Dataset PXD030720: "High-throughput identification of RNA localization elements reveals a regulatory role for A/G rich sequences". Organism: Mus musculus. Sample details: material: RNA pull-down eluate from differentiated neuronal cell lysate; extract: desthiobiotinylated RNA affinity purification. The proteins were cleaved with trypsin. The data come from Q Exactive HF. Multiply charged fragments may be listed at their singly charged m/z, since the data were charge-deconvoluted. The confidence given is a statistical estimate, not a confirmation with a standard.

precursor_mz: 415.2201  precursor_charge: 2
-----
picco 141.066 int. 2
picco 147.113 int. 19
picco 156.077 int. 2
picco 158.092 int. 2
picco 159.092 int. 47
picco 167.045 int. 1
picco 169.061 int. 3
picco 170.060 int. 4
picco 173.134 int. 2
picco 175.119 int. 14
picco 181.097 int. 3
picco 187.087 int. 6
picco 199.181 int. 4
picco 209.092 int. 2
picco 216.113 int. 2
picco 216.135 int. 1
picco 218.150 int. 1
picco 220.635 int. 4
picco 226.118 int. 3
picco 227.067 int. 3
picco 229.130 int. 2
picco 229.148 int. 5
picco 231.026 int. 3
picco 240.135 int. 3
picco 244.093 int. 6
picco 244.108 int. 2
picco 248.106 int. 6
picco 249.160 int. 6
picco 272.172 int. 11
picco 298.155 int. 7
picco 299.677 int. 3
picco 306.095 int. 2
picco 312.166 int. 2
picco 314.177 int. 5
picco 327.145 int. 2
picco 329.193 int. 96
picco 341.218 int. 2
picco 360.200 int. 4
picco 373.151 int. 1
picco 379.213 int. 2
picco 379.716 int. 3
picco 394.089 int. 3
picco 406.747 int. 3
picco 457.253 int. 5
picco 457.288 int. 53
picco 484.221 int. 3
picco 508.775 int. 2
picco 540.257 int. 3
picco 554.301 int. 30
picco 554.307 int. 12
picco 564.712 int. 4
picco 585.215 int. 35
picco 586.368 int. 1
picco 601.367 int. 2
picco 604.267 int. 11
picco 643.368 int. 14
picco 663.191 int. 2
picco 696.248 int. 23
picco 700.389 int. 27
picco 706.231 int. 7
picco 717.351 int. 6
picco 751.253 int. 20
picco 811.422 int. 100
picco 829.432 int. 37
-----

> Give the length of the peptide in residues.
It contains 7 residues.

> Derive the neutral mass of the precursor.
828.426 Da, i.e. (m/z − 1.00728) × 2.

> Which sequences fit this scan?
EGWKGPR, probability 0.99

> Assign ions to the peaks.
158.09 y1-NH3
159.09 imm(W)
169.06 b2-H2O
175.12 y1
216.11 GW-CO internal
220.64 y4-NH3++
229.15 y4++
244.11 GW internal
272.17 y2
312.17 y3-NH3
329.19 y3
373.15 b3
457.29 y4
484.22 b4-NH3
540.26 b5-H2O
643.37 y5
700.39 y6
829.43 precursor

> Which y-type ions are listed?
y1, y2, y3, y4, y5 and y6.

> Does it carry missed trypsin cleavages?
No cut occurred after K4, so the count is 1.

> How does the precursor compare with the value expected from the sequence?
The expected m/z is 415.2194, making the error +1.7 ppm.